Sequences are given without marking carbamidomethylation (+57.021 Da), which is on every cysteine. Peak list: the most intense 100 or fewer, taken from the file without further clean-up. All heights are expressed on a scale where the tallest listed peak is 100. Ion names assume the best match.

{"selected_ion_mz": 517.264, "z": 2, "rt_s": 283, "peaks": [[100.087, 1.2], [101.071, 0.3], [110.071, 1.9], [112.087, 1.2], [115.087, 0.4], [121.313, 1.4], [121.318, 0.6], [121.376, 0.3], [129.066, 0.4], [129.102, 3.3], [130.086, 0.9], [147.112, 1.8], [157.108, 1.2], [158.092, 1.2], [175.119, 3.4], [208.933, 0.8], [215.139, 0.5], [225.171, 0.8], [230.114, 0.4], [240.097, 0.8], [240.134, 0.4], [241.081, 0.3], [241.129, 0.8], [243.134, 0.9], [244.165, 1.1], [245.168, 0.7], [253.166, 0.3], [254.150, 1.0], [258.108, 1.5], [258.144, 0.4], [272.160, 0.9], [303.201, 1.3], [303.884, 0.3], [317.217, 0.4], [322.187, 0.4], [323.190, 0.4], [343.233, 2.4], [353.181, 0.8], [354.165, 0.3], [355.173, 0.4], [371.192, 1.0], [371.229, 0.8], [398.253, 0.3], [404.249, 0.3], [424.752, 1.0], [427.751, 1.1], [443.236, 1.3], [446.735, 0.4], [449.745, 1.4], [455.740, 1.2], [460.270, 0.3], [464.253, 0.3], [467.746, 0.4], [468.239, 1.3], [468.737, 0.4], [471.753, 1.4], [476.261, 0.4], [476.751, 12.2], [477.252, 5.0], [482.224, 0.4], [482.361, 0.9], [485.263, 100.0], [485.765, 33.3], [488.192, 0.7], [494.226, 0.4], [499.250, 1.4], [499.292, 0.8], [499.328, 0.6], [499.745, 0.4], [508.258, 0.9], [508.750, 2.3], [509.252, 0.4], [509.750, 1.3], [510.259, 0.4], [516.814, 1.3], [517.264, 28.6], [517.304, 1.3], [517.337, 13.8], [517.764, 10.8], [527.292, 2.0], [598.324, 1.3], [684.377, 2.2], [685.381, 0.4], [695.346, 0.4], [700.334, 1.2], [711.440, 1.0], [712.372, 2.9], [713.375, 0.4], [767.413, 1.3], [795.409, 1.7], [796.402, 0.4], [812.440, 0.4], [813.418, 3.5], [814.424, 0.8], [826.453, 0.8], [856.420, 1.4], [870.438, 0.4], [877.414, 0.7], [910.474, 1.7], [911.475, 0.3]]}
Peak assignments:
imm Q 101.071
imm R-NH3 112.087
y1-H2O 157.108
y1-NH3 158.092
y1 175.119
b2-NH3 253.166
b3 398.253
y4-CH4SO 443.236
p-CH4SO++ 485.263
p-CH4SO++ 13C 485.765
p-H2O++ 508.258
p-NH3++ 508.750
p-NH3++ 13C 509.252
p++ 517.264
p++ 13C 517.764
b4 527.292
b5 598.324
a6 684.377
a6 13C 685.381
b6-NH3 695.346
y6-CH4SO 700.334
b6 712.372
b6 13C 713.375
b7-CH4SO 795.409
y7-CH4SO 813.418
y7-CH4SO 13C 814.424
y7 877.414
Potential peptides: {"RLQEANM[Oxidation]R": "90%"}
Modified residues: oxidation on M7; Monoisotopic mass: 1032.5135 Da; Share of listed intensity explained: 69%; Source protein: Rab GTPase-activating protein 1 (RABGAP1, Q9Y3P9); Residues: 844-851; Organism: Homo sapiens; Order not fixed by the main ion series: L2-Q3

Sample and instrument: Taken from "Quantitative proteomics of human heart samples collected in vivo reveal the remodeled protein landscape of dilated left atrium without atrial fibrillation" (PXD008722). The sample analysed here came from Homo sapiens. Protease: trypsin. How were the spectra acquired? On Q Exactive, using HCD.